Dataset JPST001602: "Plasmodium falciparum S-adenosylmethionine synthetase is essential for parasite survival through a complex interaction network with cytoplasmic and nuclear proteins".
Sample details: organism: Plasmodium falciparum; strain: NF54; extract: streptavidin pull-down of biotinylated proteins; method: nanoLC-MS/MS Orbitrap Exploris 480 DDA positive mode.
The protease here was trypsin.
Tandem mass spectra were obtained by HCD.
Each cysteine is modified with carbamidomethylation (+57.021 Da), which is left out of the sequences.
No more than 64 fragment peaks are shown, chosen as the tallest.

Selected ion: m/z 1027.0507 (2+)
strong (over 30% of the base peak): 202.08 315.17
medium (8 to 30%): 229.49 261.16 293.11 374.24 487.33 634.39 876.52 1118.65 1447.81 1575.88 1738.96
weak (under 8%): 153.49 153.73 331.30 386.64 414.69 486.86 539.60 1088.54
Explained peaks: y2 +NK (261.16), y3 +L (374.24), y4 +I (487.33), y5 +F (634.39), y7 +EL (876.52), y9 +LE (1118.65), b2 +SN (202.08), b3 +I (315.17), YE internal (293.11)
ID: SNIYETNILEELFILNK (99%)
Modified residues: none